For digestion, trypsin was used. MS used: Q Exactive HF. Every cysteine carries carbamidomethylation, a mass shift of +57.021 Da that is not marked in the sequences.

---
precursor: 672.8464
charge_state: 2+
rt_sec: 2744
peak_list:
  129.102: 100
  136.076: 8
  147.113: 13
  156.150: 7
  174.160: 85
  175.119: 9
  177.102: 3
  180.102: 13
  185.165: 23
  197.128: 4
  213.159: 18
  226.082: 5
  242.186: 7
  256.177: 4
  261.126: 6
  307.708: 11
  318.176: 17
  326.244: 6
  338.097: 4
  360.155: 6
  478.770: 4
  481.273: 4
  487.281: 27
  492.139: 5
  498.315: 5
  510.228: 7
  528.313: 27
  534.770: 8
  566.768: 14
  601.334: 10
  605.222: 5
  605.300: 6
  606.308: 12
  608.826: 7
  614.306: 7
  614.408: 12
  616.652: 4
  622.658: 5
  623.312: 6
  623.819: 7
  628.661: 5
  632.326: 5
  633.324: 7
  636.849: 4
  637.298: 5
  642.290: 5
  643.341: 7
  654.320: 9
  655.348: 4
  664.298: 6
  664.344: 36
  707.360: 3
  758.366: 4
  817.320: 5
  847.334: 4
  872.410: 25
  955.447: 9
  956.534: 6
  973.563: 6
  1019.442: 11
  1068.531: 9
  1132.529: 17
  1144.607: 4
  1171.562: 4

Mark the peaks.
129.10 y1-H2O | 147.11 y1 | 185.17 a2 | 213.16 b2 | 318.18 y3 | 326.24 b3 | 492.14 internal-M(ox)NDD | 510.23 y9^2+ | 528.31 y5 | 534.77 y10-CH4SO^2+ | 566.77 y10^2+ | 643.34 y6 | 758.37 y7 | 872.41 y8 | 955.45 y9-CH4SO | 1019.44 y9 | 1068.53 y10-CH4SO | 1132.53 y10

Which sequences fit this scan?
LVLM(ox)NDDPIGNK - high, 99%

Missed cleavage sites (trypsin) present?
No, none.

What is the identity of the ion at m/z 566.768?
m/z 566.768: y10^2+, the last 10 residues (LMNDDPIGNK), charge 2+.

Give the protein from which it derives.
Major capsid protein E (C6Y08_02615, A0ABX5D5C4, Lactiplantibacillus pentosus), residues 266 to 277; it is shared, with other genes numbering 2.